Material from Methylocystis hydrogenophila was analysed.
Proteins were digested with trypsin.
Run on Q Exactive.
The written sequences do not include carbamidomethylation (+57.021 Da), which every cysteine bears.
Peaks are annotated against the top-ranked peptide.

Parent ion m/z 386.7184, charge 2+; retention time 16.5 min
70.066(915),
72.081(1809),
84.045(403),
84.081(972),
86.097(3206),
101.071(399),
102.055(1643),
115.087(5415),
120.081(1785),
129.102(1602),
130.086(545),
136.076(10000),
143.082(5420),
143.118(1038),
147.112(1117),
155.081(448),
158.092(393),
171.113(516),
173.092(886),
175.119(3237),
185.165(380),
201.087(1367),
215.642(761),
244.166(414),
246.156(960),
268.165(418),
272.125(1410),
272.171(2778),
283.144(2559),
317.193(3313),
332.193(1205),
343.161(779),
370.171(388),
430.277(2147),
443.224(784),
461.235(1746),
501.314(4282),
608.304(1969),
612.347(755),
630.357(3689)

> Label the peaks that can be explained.
84.045 immonium E-H2O | 86.097 immonium L/I | 102.055 immonium E | 115.087 a2 | 143.082 b2 | 158.092 y1-NH3 | 173.092 AE-CO internal | 175.119 y1 | 201.087 AE internal | 215.642 y4 2+ | 246.156 y2 | 272.125 b3 | 317.193 y3 | 343.161 b4 | 430.277 y4 | 501.314 y5 | 612.347 y6-H2O | 630.357 y6

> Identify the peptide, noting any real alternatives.
AAEAIAAR
Conf.: secure, 99%

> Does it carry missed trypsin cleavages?
There are none.

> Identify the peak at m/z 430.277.
The ion y4 accounts for m/z 430.277: the last 4 residues (IAAR), charge 1+.

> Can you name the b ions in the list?
b2, b3 and b4.